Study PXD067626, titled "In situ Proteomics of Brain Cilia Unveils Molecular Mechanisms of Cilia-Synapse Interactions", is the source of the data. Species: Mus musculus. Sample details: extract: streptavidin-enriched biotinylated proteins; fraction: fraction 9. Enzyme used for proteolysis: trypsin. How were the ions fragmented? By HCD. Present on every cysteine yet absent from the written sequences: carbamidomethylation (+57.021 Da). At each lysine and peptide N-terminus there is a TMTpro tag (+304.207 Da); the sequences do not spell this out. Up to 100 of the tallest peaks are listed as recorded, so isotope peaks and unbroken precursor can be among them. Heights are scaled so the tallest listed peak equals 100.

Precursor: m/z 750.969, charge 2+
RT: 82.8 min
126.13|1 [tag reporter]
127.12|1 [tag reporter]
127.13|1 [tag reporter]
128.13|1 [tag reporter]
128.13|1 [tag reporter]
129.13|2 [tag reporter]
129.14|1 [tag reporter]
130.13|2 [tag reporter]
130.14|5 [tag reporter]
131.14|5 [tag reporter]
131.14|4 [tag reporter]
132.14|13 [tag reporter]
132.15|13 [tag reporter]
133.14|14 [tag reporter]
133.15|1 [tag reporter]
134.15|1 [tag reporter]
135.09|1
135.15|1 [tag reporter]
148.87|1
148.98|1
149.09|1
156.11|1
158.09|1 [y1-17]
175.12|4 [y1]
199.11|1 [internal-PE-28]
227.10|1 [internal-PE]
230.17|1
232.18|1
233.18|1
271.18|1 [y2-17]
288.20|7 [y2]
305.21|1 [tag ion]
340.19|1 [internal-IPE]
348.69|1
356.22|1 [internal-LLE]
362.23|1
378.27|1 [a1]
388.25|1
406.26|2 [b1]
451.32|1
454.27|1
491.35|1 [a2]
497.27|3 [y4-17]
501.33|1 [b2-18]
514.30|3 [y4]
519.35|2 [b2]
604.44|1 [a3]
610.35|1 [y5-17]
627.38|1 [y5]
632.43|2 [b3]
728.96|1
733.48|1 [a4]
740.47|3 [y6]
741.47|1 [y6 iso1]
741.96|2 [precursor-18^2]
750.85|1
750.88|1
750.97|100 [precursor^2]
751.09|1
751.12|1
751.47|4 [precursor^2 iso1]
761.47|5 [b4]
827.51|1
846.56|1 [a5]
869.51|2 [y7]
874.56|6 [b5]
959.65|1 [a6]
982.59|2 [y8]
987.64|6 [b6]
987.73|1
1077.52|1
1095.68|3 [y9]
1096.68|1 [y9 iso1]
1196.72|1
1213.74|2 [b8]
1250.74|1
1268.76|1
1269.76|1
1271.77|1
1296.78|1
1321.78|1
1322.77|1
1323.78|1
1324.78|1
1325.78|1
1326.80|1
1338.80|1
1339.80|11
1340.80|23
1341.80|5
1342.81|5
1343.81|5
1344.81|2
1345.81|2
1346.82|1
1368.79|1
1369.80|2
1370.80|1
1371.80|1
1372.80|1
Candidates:
1. TLLELIPELR	99%
Modified residues: only the fixed ones; Elemental formula: C63[13C]7H122N14[15N]2O19; Theoretical neutral mass: 1499.9248 Da; Bonds covered: 8 of 9; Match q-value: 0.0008; Source protein: Leucine-rich PPR motif-containing protein, mitochondrial (Lrpprc, Q6PB66); Position in protein: 1304-1313